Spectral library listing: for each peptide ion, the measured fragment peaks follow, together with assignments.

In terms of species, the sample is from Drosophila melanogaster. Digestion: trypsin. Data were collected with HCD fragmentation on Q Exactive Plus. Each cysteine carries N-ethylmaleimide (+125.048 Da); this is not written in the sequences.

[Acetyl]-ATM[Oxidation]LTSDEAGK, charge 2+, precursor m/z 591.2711
mz[84.045]=7 imm E-H2O
mz[84.081]=12 imm K-NH3
mz[86.097]=11 imm L/I
mz[97.169]=9
mz[102.055]=7 imm E
mz[129.102]=18 y1-H2O
mz[130.086]=7 y1-NH3
mz[136.076]=6
mz[140.071]=8
mz[147.113]=22 y1
mz[150.055]=8
mz[167.081]=8
mz[168.066]=9
mz[185.092]=13
mz[186.124]=6 y2-H2O
mz[197.092]=24 b2-H2O
mz[199.108]=15
mz[203.103]=46
mz[204.135]=28 y2
mz[214.053]=21
mz[215.103]=15 b2
mz[227.103]=15
mz[231.080]=18 int. TM[Oxidation]-H2O
mz[231.098]=27
mz[233.133]=8 int. M[Oxidation]L-CO
mz[249.090]=26 int. TM[Oxidation]
mz[252.134]=25
mz[261.127]=9 int. M[Oxidation]L
mz[275.172]=26 y3
mz[310.176]=15
mz[344.128]=71 b3-H2O
mz[362.138]=34 b3
mz[362.173]=8 int. TM[Oxidation]L
mz[404.214]=13 y4
mz[452.225]=7 y9-CH4SO^2+
mz[475.221]=11 b4
mz[484.224]=10 y9^2+
mz[502.750]=15 y10-CH4SO^2+
mz[513.255]=22
mz[513.590]=30
mz[513.923]=19
mz[519.242]=9 y5
mz[525.742]=9 y10-H2O^2+
mz[534.748]=21 y10^2+
mz[548.293]=7
mz[550.267]=23
mz[559.272]=24 precursor-CH4SO^2+
mz[576.269]=7 b5
mz[582.266]=23 precursor-H2O^2+
mz[585.305]=9
mz[606.273]=39 y6
mz[656.332]=12
mz[656.833]=14
mz[689.310]=6 y7-H2O
mz[707.321]=100 y7
mz[720.853]=7
mz[721.353]=15
mz[765.882]=10
mz[769.378]=24
mz[769.879]=38
mz[802.395]=8 y8-H2O
mz[820.405]=80 y8
mz[903.441]=7 y9-CH4SO
mz[967.442]=14 y9
How sure: 0.99

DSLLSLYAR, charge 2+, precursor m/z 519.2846
mz[72.082]=22
mz[84.045]=6
mz[84.081]=8
mz[86.097]=100 imm L/I
mz[87.056]=3
mz[97.169]=12
mz[101.072]=5
mz[102.056]=4
mz[110.072]=11
mz[120.081]=16
mz[128.107]=28
mz[129.103]=13
mz[130.065]=4
mz[136.076]=8 imm Y
mz[143.118]=9
mz[157.134]=3
mz[167.056]=7
mz[171.113]=6
mz[173.129]=14
mz[175.072]=5 a2
mz[175.119]=18 y1
mz[181.134]=5
mz[183.149]=6
mz[199.144]=26
mz[199.181]=6
mz[201.124]=8
mz[203.066]=8 b2
mz[209.129]=9
mz[211.145]=6
mz[221.129]=21
mz[224.027]=4
mz[227.139]=42
mz[227.176]=3
mz[237.124]=5
mz[239.095]=3
mz[249.124]=16
mz[270.145]=5
mz[298.140]=25 b3-H2O
mz[299.062]=23
mz[312.178]=5
mz[316.150]=15 b3
mz[326.208]=5
mz[355.719]=3
mz[405.254]=4
mz[409.220]=8 y3
mz[409.247]=4 y7-H2O^2+
mz[415.037]=5
mz[425.262]=7
mz[480.282]=4
mz[522.303]=7 y4
mz[538.346]=9
mz[609.336]=45 y5
mz[609.384]=10
mz[615.818]=5
mz[622.298]=3
mz[629.297]=5
mz[646.841]=6
mz[674.355]=8
mz[678.840]=3
mz[710.431]=28
mz[722.419]=28 y6
mz[809.500]=24
mz[869.470]=3
mz[880.539]=5
How sure: 0.99

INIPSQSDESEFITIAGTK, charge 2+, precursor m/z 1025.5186
mz[147.113]=3 y1
mz[157.097]=2 int. PS-CO
mz[175.119]=3
mz[183.113]=3
mz[185.092]=3 int. PS
mz[189.971]=2
mz[189.981]=3
mz[190.092]=2
mz[200.139]=5 a2
mz[211.108]=6 b2-NH3
mz[216.098]=2 int. SQ
mz[228.123]=2
mz[228.134]=78 b2
mz[244.166]=2
mz[248.161]=2 y2
mz[295.140]=6 int. PSQ-H2O
mz[305.182]=8 y3
mz[313.151]=8 int. PSQ
mz[313.224]=2 a3
mz[325.188]=2 int. NIP
mz[341.218]=11 b3
mz[353.182]=2
mz[356.156]=3
mz[376.219]=17 y4
mz[400.184]=4 int. PSQS
mz[469.241]=2
mz[489.303]=6 y5
mz[515.210]=7 int. PSQSD
mz[590.351]=17 y6
mz[644.254]=3 int. PSQSDE
mz[653.361]=3 b6
mz[703.436]=5 y7
mz[754.371]=3 y14-H2O^2+
mz[763.372]=2 y14^2+
mz[763.874]=3 y14^2+ 13C
mz[777.390]=2
mz[806.891]=2 y15^2+
mz[846.411]=14 y16-H2O^2+
mz[850.505]=7 y8
mz[855.415]=100 b8
mz[855.501]=2
mz[860.326]=2
mz[903.453]=2
mz[911.957]=23 y17^2+
mz[979.549]=5 y9
mz[1007.398]=3
mz[1016.505]=2
mz[1017.007]=3 precursor-NH3^2+
mz[1066.579]=10 y10
mz[1120.477]=4
mz[1160.571]=3
mz[1195.624]=7 y11
mz[1203.526]=2
mz[1310.646]=10 y12
mz[1316.605]=3
mz[1334.603]=2
mz[1379.676]=2 y13-H2O
mz[1397.682]=21 y13
mz[1508.724]=3 y14-NH3
mz[1525.739]=6 y14
mz[1612.774]=10 y15
mz[1691.813]=3 y16-H2O
mz[1709.825]=53 y16
mz[1948.945]=2
How sure: 0.99

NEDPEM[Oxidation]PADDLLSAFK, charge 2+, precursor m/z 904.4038
mz[125.071]=15
mz[129.103]=27 y1-H2O
mz[136.076]=8
mz[147.113]=11 y1
mz[159.092]=8
mz[175.119]=19
mz[199.181]=7
mz[216.098]=10 a2
mz[226.083]=8 b2-H2O
mz[227.103]=14
mz[227.176]=7
mz[243.134]=7
mz[244.093]=30 b2
mz[256.145]=21
mz[269.150]=8
mz[274.187]=8
mz[277.085]=7
mz[284.139]=26
mz[294.181]=8 y2
mz[342.130]=9 int. EDP
mz[359.120]=17 b3
mz[374.138]=38 int. PEM[Oxidation]
mz[398.183]=10
mz[452.251]=14 y4
mz[489.165]=10 int. DPEM[Oxidation]
mz[604.280]=6
mz[612.303]=10 y11^2+
mz[661.794]=12
mz[662.365]=6
mz[693.352]=9 y13-CH4SO^2+
mz[717.802]=6
mz[725.351]=52 y13^2+
mz[726.310]=31
mz[732.251]=13 b6
mz[770.419]=9
mz[782.864]=12 y14^2+
mz[828.430]=6
mz[834.415]=17
mz[841.457]=8
mz[895.419]=12
mz[908.472]=7 y8
mz[964.531]=8
mz[968.505]=23
mz[970.499]=7
mz[979.511]=6 y9
mz[1034.478]=9
mz[1035.577]=11
mz[1076.563]=100 y10
mz[1147.581]=8
mz[1150.594]=13
mz[1159.597]=7 y11-CH4SO
mz[1168.117]=6
mz[1223.598]=14 y11
mz[1279.638]=11
mz[1280.640]=18
mz[1385.698]=11 y13-CH4SO
mz[1408.682]=6
mz[1409.680]=15
mz[1449.692]=20 y13
mz[1451.605]=8
mz[1506.697]=7
mz[1522.722]=17
mz[1523.725]=41
mz[1564.713]=11 y14
How sure: 0.99

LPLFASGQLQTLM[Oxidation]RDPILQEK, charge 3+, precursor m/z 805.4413
mz[175.119]=13
mz[183.149]=73 a2
mz[211.144]=99 b2
mz[226.119]=7
mz[233.165]=7 int. LF-CO
mz[234.124]=6
mz[251.150]=21
mz[258.145]=9 y2-H2O
mz[261.160]=9 int. LF
mz[276.155]=12 y2
mz[299.172]=5 int. GQL
mz[322.188]=24
mz[324.228]=25 b3
mz[358.213]=34 int. PLF
mz[386.205]=10 y3-H2O
mz[387.188]=6 y3-NH3
mz[404.214]=11 y3
mz[429.250]=20 int. PLFA
mz[443.302]=16 a4
mz[471.297]=17 b4
mz[488.320]=8
mz[514.341]=6 a5
mz[517.299]=16 y4
mz[542.332]=8 b5
mz[559.356]=14
mz[672.442]=18
mz[718.406]=6
mz[727.436]=46 y6
mz[743.478]=8
mz[744.397]=6 y12^2+
mz[746.417]=16
mz[757.846]=12
mz[767.747]=64 y20^3+
mz[784.111]=22 precursor-CH4SO^3+
mz[787.908]=8
mz[788.400]=7
mz[799.444]=11 precursor-H2O^3+
mz[799.767]=7 precursor-NH3^3+
mz[807.376]=21
mz[814.942]=6
mz[815.446]=7
mz[844.445]=12 b15^2+
mz[861.484]=9 y15-CH4SO^2+
mz[871.480]=7
mz[893.480]=31 y15^2+
mz[904.997]=22 y16-CH4SO^2+
mz[907.000]=8
mz[907.509]=10
mz[936.996]=64 y16^2+
mz[940.517]=28 b17-H2O^2+
mz[940.818]=7
mz[949.515]=6 b17^2+
mz[972.515]=92 y17^2+
mz[1014.049]=38 y18-CH4SO^2+
mz[1037.545]=8 y18-NH3^2+
mz[1046.050]=100 y18^2+
mz[1070.592]=22 y19-CH4SO^2+
mz[1085.114]=7
mz[1085.617]=16
mz[1102.592]=65 y19^2+
mz[1119.116]=7 y20-CH4SO^2+
mz[1151.120]=10 y20^2+
mz[1364.668]=6
mz[1574.800]=6
How sure: 0.99

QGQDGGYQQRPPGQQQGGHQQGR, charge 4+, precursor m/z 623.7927
mz[186.087]=9 b2
mz[187.108]=5
mz[221.084]=4
mz[225.043]=9
mz[232.141]=4 y2
mz[239.095]=32
mz[258.145]=5
mz[295.104]=22
mz[297.120]=20 b3-NH3
mz[299.062]=6
mz[313.114]=7
mz[366.142]=5
mz[369.122]=19
mz[370.184]=5 y7^2+
mz[411.163]=5 b4-H2O
mz[459.226]=4
mz[488.257]=8 y4
mz[498.244]=4 y9^2+
mz[510.927]=6 y14^3+
mz[547.939]=3
mz[550.747]=4 b10-H2O^2+
mz[553.612]=15 y15^3+
mz[560.914]=4
mz[573.022]=6
mz[573.271]=8
mz[590.622]=11
mz[590.957]=16
mz[596.300]=13 y16^3+
mz[608.536]=4
mz[611.280]=4
mz[615.037]=16
mz[615.286]=17
mz[619.291]=100 precursor-H2O^4+
mz[619.542]=93 precursor-NH3^4+
mz[639.304]=5 y12^2+
mz[650.653]=12 y17^3+
mz[663.984]=4
mz[666.285]=4
mz[669.661]=13 y18^3+
mz[679.320]=4 y13-NH3^2+
mz[682.993]=6
mz[687.834]=25 y13^2+
mz[688.668]=35 y19^3+
mz[721.340]=7
mz[727.010]=22 y20^3+
mz[739.359]=18 y7
mz[740.354]=5
mz[740.841]=4
mz[755.315]=4
mz[763.692]=5
mz[765.887]=7 y14^2+
mz[770.031]=4
mz[788.703]=4 y22^3+
mz[804.368]=4 b15-H2O^2+
mz[805.357]=4
mz[808.368]=4
mz[810.329]=6
mz[821.401]=7 y15-NH3^2+
mz[829.917]=12 y15^2+
mz[840.367]=5
mz[840.869]=8
mz[867.418]=4 y8
mz[885.432]=5 y16-NH3^2+
mz[893.944]=5 y16^2+
How sure: 0.99